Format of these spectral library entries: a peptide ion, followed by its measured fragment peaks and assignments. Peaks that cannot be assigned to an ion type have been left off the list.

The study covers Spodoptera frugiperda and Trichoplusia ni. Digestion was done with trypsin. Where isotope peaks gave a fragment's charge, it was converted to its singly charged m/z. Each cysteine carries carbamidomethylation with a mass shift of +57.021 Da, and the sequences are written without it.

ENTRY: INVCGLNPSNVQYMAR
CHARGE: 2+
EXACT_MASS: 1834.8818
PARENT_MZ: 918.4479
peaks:
112.087 : 2 immonium R-NH3; 133.043 : 8 immonium C(cam); 136.076 : 6 immonium Y; 158.093 : 3 y1-NH3; 175.119 : 19 y1; 185.092 : 3 int(PS);
186.124 : 8 int(NV-CO); 200.140 : 3 a2; 211.108 : 5 b2-NH3; 212.104 : 3 int(NP); 214.119 : 5 int(NV); 218.060 : 6 int(CG);
228.134 : 44 b2; 232.112 : 3 int(VC-CO); 246.156 : 6 y2; 260.107 : 5 int(VC); 317.128 : 6 int(VCG); 327.203 : 11 b3;
331.144 : 12 int(CGL); 374.152 : 3 int(NVC); 377.197 : 5 y3; 398.206 : 2 int(PSNV); 445.186 : 10 int(CGLN); 516.262 : 3 a5;
527.231 : 4 b5-NH3; 540.258 : 9 y4; 544.255 : 6 b5; 651.295 : 2 y5-NH3; 668.319 : 10 y5; 767.392 : 6 y6;
881.430 : 5 y7; 968.466 : 7 y8; 1047.513 : 2 y9-H2O; 1048.492 : 5 y9-NH3; 1065.514 : 100 y9; 1162.537 : 4 y10-NH3;
1179.559 : 40 y10; 1292.642 : 7 y11; 1349.666 : 26 y12; 1509.691 : 12 y13
Estimated confidence: 99%

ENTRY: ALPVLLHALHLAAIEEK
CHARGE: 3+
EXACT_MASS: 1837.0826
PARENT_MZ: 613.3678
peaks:
110.071 : 58 immonium H; 129.102 : 42 y1-H2O; 130.086 : 23 y1-NH3; 147.113 : 40 y1; 157.133 : 100 a2; 185.128 : 28 b2;
258.145 : 35 y2-H2O; 276.155 : 41 y2; 310.212 : 43 int(LPV); 322.187 : 16 int(LHA); 364.232 : 13 int(LLH); 387.188 : 17 y3-H2O;
405.195 : 9 y3; 423.296 : 6 int(LPVL); 435.271 : 16 int(LLHA); 518.283 : 7 y4; 560.352 : 6 int(PVLLH); 589.318 : 12 y5;
631.394 : 19 int(PVLLHA); 660.356 : 27 y6; 744.476 : 14 b7; 773.439 : 25 y7; 910.500 : 34 y8; 1023.582 : 21 y9;
1065.655 : 30 b10; 1094.619 : 24 y10; 1231.679 : 59 y11; 1344.768 : 18 y12; 1457.844 : 35 y13; 1556.911 : 10 y14;
1653.965 : 38 y15
Estimated confidence: 99%